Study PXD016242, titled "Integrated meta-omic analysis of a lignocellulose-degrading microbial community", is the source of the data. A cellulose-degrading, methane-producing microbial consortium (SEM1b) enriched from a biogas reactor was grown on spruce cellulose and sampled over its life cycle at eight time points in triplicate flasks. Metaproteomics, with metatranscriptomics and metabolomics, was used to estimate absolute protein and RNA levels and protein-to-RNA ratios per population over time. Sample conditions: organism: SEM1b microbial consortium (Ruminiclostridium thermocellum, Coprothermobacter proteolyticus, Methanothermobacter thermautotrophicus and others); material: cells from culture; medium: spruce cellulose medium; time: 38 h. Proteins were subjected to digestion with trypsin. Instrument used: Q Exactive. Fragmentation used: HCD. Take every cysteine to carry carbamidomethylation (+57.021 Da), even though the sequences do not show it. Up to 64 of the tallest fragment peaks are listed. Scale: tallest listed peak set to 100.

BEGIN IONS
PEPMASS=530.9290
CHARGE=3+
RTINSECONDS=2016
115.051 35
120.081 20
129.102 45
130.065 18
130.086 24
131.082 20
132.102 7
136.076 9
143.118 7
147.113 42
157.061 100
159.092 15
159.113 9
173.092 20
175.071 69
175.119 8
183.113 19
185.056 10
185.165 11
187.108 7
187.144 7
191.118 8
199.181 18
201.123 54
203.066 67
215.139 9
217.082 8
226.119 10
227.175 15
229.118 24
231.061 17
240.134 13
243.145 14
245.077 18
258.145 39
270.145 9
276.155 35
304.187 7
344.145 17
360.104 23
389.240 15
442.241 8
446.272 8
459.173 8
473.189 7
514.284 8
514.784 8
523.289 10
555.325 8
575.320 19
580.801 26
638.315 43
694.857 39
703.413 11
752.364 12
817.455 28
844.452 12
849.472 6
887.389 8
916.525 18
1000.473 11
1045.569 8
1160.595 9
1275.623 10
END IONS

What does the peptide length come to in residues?
13 residues in total.

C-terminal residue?
Lysine, K.

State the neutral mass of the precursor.
Multiplying (m/z − 1.00728) by 3 gives a neutral mass of 1589.765 Da.

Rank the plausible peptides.
SDLDDEVNKWIEK
P(correct): 0.99
Also possible: none found

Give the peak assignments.
y1-H2O+: 129.10
y1-NH3+: 130.09
y1+: 147.11
immonium W: 159.09
a2+: 175.07
b2-H2O+: 185.06
DL-CO internal: 201.12
b2+: 203.07
DE-CO internal: 217.08
DL internal: 229.12
DD internal: 231.06
NK internal: 243.15
DE internal: 245.08
y2-H2O+: 258.15
y2+: 276.16
DLD internal: 344.15
DDE internal: 360.10
y3+: 389.24
DLDD internal: 459.17
LDDE internal: 473.19
y8-H2O++: 514.28
y8-H2O++ iso1: 514.78
y8++: 523.29
y4+: 575.32
y9++: 580.80
y10++: 638.32
y11++: 694.86
y5+: 703.41
y12++: 752.36
y6+: 817.46
y7+: 916.53
y8+: 1045.57
y9+: 1160.60
y10+: 1275.62

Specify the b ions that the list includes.
b2.